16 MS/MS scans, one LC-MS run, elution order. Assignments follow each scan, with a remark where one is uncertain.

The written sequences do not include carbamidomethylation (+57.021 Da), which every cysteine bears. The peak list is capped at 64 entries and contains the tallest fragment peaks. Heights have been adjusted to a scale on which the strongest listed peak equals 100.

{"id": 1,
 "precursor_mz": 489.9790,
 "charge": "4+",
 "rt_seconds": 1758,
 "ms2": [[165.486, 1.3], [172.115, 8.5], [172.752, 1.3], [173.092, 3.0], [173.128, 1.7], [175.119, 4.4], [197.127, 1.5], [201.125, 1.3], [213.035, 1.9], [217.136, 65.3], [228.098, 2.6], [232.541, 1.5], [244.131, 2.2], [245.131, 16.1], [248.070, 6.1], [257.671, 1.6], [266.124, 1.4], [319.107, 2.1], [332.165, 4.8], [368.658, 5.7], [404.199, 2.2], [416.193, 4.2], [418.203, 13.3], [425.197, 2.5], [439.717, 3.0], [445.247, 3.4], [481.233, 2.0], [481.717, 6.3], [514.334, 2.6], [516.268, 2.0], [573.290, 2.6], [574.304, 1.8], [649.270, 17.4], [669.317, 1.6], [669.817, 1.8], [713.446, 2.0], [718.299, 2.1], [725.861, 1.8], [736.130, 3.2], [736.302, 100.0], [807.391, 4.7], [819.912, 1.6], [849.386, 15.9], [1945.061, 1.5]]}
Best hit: SCASTLDSHEPEEPAAKK
Match probability: 85%
Also possible: another sequence or form (prob. 15%)
Elemental formula: C80H129N23O32S
From protein: tRNA (adenine(58)-N(1))-methyltransferase non-catalytic subunit TRM6 (Trmt6, G3GSC9)
Ion assignments: 172.115 [y(5)+++], 248.070 [b(2)+], 257.671 [y(5)++], 319.107 [b(3)+], 514.334 [y(5)+], 669.317 [y(12)++], 669.817 [y(12)++ iso1], 725.861 [y(13)++], 819.912 [y(15)++]

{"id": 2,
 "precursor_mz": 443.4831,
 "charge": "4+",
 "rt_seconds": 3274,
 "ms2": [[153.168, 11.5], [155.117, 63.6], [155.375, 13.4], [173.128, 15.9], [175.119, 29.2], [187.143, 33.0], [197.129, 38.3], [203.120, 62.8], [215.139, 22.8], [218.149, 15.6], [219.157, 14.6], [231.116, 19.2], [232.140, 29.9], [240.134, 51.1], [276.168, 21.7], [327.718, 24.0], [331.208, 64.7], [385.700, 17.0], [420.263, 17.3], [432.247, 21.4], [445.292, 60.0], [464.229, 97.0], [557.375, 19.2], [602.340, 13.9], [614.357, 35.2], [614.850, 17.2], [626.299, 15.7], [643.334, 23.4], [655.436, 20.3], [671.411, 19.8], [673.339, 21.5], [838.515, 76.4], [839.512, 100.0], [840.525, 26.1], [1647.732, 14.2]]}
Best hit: no confident match

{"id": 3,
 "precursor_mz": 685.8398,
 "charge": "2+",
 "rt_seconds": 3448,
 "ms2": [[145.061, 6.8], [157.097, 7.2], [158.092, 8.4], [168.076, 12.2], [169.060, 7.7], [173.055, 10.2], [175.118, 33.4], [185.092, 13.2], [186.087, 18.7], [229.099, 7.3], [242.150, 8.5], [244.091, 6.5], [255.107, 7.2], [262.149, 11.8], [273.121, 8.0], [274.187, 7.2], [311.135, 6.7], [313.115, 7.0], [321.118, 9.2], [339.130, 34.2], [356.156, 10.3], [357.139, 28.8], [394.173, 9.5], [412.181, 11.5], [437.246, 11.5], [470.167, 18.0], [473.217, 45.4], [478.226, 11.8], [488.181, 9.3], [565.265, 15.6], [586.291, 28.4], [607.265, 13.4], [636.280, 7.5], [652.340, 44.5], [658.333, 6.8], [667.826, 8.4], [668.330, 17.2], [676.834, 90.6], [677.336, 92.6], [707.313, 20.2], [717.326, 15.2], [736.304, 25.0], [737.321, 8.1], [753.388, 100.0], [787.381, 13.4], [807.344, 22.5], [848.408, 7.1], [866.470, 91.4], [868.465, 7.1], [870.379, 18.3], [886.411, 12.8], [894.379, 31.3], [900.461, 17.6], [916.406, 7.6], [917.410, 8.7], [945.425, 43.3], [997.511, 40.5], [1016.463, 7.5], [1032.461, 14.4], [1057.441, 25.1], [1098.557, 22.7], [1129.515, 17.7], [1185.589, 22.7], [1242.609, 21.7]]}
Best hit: unknown
Several fragments fit a peptide of similar m/z: DGAPSPMMPNEAR [z=2] - 173.055 [b(2)+], 175.118 [y(1)+], 244.091 [b(3)+], 586.291 [y(5)+], 945.425 [y(8)+], 1032.461 [y(9)+], 1129.515 [y(10)+]

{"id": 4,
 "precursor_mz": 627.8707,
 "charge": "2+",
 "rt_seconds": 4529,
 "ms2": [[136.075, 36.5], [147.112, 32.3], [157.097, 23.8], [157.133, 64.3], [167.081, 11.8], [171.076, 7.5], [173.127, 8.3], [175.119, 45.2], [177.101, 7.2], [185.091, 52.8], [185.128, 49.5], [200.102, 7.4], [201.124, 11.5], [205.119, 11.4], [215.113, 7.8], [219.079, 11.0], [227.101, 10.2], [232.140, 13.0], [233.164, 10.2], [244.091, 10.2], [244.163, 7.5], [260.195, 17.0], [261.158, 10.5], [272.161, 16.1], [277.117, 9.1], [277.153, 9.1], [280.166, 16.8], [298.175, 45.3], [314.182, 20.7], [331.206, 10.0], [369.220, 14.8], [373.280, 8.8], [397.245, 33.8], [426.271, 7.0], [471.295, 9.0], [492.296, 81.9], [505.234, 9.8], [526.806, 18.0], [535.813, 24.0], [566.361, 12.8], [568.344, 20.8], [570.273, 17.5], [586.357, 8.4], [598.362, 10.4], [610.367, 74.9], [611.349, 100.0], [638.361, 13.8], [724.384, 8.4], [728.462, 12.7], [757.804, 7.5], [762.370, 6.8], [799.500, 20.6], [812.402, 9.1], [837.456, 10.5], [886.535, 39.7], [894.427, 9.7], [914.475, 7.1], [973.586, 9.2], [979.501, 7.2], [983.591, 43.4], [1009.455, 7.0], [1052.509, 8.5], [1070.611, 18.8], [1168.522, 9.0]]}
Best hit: LAPDRESLLLK
Match probability: 50%
Also possible: another sequence or form (prob. 50%)
Ion assignments: 147.112 [y(1)+], 157.133 [a(2)+], 185.128 [b(2)+], 260.195 [y(2)+], 277.153 [b(5)++], 373.280 [y(3)+], 526.806 [y(9)-H2O++], 535.813 [y(9)++], 1070.611 [y(9)+]

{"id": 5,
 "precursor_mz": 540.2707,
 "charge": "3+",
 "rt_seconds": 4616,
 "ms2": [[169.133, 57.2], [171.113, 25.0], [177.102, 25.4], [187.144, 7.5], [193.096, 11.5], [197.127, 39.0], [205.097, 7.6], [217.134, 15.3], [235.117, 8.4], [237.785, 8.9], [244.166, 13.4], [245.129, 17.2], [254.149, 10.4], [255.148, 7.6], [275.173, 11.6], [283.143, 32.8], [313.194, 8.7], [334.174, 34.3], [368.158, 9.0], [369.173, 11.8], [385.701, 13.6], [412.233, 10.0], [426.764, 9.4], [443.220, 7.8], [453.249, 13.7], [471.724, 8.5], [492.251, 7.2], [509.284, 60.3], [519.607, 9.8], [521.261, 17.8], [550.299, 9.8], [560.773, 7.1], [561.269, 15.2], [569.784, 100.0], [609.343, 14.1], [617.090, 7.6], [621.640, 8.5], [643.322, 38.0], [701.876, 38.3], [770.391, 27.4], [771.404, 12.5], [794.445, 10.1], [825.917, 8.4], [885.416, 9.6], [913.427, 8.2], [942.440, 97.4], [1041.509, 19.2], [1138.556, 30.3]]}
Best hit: unidentified

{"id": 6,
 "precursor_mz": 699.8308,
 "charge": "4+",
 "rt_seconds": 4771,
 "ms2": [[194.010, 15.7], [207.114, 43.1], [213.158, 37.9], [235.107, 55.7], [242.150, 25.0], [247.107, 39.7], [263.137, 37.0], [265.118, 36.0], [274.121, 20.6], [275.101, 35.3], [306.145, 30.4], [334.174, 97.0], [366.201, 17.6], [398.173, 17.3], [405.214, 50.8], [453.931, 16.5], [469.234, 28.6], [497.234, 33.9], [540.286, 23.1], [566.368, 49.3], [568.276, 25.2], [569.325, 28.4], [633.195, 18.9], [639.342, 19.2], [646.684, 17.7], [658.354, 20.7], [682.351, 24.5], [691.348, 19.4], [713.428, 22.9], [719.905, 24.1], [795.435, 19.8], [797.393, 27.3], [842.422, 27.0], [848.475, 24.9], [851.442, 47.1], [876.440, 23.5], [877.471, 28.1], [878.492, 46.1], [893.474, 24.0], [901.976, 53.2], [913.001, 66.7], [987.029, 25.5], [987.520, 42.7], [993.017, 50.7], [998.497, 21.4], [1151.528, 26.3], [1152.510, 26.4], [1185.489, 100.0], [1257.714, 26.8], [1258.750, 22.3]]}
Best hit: no confident match

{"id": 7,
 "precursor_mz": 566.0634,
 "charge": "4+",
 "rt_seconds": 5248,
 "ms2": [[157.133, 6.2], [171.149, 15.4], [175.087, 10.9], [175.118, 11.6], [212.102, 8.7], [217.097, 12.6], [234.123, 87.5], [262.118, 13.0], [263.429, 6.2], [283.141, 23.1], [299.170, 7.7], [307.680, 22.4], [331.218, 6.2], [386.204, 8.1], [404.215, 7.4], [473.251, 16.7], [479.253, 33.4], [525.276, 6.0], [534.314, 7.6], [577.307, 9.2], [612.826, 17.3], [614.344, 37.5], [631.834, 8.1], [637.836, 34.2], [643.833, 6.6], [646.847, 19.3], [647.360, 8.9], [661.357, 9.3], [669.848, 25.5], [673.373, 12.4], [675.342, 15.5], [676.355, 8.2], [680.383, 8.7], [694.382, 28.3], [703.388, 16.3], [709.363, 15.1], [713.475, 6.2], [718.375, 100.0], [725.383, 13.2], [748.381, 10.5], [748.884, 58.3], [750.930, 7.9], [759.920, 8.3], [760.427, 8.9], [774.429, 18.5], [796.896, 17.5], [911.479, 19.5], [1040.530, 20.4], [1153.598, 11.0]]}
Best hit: SVSLNIYGLSLTLSAQWPRR
Match probability: 30%
Also possible: another sequence or form (prob. 70%)
Ion assignments: 175.118 [y(1)+], 299.170 [y(4)-NH3++], 307.680 [y(4)++], 331.218 [y(2)+], 614.344 [b(6)+], 725.383 [y(5)-NH3+]

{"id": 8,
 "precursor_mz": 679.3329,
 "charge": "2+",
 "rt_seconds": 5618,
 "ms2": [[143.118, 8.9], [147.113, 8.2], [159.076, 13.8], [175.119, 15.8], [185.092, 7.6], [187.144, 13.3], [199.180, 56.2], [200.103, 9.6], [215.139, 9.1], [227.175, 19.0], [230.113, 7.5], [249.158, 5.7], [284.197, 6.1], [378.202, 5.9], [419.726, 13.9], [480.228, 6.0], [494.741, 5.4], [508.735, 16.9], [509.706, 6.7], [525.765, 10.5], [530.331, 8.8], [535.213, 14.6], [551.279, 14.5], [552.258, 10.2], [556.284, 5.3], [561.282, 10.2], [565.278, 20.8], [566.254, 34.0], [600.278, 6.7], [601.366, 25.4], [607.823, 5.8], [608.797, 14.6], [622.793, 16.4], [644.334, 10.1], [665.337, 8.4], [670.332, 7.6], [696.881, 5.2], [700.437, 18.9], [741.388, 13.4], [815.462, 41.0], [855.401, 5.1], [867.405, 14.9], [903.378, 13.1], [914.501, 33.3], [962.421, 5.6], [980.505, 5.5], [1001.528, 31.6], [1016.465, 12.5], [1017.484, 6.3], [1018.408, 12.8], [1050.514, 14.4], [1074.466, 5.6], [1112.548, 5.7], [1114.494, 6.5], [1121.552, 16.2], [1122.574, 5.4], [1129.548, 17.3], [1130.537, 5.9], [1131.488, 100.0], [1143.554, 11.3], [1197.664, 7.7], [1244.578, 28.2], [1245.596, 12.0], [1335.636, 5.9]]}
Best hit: unidentified

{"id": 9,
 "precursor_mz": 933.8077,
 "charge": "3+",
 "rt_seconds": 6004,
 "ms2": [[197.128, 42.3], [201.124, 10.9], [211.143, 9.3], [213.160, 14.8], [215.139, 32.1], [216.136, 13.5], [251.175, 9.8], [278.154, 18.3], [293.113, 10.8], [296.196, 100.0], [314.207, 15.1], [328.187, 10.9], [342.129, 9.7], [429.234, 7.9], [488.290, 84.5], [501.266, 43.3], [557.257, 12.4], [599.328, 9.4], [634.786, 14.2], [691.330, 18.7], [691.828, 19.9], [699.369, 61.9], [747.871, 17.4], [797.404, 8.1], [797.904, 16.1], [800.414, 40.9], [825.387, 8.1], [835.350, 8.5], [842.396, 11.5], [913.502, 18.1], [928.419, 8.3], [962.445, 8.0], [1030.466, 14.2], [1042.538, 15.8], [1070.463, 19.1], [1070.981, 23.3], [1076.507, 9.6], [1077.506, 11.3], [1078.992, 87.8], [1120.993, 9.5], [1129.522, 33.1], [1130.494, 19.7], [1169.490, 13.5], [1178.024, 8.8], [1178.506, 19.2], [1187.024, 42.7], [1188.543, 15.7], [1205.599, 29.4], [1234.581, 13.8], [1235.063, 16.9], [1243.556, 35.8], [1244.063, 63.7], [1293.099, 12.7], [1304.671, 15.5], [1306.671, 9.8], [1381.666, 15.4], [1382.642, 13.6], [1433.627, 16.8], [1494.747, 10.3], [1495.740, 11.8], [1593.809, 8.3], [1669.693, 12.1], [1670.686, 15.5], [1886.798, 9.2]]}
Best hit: no confident match
Several fragments fit a peptide of similar m/z: SKPEDPPSDTDVLIVYELTPTPEQK [z=3] - 216.136 [b(2)+], 501.266 [y(4)+], 557.257 [b(5)+], 699.369 [y(6)+], 800.414 [y(7)+], 913.502 [y(8)+], 1042.538 [y(9)+], 1169.490 [b(11)+], 1205.599 [y(10)+], 1304.671 [y(11)+], 1593.809 [b(15)+]

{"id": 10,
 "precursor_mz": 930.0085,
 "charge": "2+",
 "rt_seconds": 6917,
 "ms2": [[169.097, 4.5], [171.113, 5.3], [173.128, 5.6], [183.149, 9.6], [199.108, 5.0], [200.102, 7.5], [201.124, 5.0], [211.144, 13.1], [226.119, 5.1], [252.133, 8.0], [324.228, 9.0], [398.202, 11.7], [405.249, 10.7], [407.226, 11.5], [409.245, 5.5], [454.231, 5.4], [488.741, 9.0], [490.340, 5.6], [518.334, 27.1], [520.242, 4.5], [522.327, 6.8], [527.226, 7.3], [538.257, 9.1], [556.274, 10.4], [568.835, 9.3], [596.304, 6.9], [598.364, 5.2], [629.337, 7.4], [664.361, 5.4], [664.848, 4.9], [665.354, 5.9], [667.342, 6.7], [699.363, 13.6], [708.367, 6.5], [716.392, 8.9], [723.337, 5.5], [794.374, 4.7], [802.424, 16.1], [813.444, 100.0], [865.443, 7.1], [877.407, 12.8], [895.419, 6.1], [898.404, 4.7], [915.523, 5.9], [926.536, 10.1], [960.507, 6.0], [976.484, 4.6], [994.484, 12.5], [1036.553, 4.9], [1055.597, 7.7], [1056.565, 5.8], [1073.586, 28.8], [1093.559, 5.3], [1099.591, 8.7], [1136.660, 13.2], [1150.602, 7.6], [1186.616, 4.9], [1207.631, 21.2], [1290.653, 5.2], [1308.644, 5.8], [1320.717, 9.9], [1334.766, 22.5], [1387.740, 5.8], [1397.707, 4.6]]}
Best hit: DPPLREDIASLLHLNR
Match probability: 35%
Also possible: PLFWAGLRDLMTPRGK via the M+1 peak (prob. 15%); another sequence or form (prob. 50%)
Ion assignments, taking the likeliest candidate: 708.367 [b(6)+], 1207.631 [b(11)+], 1320.717 [b(12)+]
Likely also present: ASPATQPPPLLPPSATGPDATVVGSAPTPLLPPSATAAAK [z=4] - 556.274 [b(6)+], 716.392 [y(8)+], 813.444 [y(9)+], 926.536 [y(10)+], 1136.660 [y(12)+], 1334.766 [y(14)+]

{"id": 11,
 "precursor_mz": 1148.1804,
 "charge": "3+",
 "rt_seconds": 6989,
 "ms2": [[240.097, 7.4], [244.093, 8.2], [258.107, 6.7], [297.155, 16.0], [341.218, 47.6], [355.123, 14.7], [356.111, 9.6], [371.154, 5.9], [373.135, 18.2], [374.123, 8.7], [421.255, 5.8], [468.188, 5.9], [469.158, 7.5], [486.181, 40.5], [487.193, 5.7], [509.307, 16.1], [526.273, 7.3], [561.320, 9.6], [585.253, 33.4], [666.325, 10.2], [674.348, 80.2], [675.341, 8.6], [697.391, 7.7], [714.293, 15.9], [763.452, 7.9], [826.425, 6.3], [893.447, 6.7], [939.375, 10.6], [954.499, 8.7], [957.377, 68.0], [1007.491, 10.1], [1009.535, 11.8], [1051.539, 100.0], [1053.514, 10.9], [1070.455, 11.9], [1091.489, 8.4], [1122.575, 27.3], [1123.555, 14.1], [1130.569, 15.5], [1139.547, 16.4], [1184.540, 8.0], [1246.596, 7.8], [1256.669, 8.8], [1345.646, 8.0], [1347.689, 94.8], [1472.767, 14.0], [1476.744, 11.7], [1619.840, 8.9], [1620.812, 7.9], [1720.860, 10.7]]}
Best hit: unassigned

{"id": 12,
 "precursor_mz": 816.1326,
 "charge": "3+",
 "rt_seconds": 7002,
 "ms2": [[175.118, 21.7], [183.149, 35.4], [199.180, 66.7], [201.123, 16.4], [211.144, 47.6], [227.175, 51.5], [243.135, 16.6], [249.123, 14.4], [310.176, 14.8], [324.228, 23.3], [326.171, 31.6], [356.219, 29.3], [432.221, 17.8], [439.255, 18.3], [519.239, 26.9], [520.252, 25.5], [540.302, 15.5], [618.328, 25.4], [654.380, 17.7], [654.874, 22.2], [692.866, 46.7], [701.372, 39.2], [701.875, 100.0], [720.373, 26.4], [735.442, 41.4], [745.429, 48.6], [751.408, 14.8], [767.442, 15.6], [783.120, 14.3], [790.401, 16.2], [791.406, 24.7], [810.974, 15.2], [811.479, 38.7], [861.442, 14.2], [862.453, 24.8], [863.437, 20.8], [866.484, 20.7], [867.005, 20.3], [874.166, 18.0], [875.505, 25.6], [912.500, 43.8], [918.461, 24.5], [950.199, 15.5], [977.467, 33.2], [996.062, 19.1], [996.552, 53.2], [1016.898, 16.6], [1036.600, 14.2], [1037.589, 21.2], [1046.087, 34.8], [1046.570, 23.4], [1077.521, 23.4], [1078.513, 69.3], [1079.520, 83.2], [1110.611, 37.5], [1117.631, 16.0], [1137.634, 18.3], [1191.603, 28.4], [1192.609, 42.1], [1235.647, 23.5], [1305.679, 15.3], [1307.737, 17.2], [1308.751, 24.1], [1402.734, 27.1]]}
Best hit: unassigned

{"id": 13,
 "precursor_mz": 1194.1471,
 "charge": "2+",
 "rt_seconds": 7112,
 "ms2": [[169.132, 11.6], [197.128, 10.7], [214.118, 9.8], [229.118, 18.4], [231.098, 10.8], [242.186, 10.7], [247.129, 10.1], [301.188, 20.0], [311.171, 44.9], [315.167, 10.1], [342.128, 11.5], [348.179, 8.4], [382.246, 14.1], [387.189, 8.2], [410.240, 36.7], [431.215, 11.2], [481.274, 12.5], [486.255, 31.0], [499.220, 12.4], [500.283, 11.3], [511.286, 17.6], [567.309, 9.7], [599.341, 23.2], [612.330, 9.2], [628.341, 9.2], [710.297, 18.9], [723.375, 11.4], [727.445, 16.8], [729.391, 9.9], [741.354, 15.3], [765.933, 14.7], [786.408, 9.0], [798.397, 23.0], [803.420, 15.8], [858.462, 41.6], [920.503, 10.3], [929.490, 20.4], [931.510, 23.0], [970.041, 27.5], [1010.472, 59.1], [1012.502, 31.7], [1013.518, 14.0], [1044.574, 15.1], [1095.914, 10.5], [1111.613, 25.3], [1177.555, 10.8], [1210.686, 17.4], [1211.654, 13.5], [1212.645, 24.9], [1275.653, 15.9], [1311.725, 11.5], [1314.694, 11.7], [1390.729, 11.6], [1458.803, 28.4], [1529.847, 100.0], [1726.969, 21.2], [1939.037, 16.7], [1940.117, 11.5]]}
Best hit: not identified

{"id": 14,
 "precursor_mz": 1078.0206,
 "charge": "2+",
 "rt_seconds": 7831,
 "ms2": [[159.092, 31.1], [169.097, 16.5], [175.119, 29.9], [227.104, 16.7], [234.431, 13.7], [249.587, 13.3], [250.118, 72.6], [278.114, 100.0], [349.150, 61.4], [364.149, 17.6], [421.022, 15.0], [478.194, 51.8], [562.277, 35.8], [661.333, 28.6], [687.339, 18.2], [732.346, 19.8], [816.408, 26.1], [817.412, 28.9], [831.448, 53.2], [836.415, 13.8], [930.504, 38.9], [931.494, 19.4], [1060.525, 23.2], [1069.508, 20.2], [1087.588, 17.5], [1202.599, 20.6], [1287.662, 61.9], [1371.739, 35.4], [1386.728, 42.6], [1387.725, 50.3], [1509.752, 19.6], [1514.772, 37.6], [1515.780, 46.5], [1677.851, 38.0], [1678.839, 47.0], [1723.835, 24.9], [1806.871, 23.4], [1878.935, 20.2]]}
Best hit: no peptide assigned

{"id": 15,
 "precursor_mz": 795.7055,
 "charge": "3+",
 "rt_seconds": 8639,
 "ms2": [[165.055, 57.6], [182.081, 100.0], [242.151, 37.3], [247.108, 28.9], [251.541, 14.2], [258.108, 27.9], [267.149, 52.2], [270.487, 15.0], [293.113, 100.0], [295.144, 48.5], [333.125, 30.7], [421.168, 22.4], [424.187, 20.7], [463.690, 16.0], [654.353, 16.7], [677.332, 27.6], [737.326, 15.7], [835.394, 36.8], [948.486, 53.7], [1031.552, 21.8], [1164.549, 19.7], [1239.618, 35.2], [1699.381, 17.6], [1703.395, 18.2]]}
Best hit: unidentified

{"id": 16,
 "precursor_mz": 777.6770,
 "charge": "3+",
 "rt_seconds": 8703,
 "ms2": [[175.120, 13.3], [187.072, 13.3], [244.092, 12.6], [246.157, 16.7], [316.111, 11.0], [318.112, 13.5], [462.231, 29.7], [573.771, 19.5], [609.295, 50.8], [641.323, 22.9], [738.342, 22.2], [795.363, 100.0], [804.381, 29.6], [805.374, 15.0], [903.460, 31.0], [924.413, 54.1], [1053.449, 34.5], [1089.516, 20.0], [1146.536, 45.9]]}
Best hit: not identified

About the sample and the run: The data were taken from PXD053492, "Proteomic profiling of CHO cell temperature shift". Sample: Cricetulus griseus. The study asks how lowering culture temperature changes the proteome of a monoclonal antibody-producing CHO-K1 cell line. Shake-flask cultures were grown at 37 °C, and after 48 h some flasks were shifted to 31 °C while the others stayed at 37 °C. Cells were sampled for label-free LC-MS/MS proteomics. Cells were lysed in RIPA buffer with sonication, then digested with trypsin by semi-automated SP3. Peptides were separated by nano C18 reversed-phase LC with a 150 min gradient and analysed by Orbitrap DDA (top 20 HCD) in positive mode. Sample details: strain: CHO-K1 (monoclonal antibody producing); material: cells; medium: SFM-II; treatment: 37 °C (no shift). The peptides result from digestion with trypsin. Instrument = Orbitrap Eclipse; fragmentation = HCD.